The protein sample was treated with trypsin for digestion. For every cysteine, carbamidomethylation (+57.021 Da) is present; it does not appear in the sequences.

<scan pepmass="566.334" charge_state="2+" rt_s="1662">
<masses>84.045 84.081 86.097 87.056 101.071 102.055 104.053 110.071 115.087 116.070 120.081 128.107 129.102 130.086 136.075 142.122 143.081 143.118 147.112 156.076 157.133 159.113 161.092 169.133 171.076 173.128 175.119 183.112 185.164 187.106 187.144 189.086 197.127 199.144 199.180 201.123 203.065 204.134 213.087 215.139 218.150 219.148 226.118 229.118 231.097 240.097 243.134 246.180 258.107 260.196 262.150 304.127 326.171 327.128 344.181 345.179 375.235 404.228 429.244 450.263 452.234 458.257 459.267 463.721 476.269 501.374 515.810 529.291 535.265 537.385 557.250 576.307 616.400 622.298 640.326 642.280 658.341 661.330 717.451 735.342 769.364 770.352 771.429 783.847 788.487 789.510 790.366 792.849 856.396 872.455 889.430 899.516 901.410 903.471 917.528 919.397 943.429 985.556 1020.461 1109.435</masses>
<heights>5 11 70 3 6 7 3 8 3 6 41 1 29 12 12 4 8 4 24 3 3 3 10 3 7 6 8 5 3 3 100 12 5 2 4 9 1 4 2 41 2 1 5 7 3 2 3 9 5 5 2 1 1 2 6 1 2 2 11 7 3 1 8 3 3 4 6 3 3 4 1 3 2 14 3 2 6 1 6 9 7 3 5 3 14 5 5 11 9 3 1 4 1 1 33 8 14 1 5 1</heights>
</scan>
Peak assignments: 147.112 -> y1+, 260.196 -> y2+, 501.374 -> y4+, 616.400 -> y5+, 717.451 -> y6+, 788.487 -> y7+, 917.528 -> y8+, 459.267 -> y8++, 515.810 -> y9++, 215.139 -> b2+, 344.181 -> b3+, 985.556 -> b9+, 129.102 -> y1-H2O+, 130.086 -> y1-NH3+, 899.516 -> y8-H2O+, 450.263 -> y8-H2O++, 197.127 -> b2-H2O+, 326.171 -> b3-H2O+, 187.144 -> a2+, 243.134 -> internal IE, 345.179 -> internal TDK, 458.257 -> internal TDKI, 84.045 -> Imm-E-H2O, 84.081 -> Imm-K-NH3, 86.097 -> Imm-L/I, 102.055 -> Imm-E
Ranked matches:
  TIEATDKILK (50%)
  TLEATDKILK (50%)
Leucine and isoleucine cannot be told apart here.
Observed mass: 1130.653 Da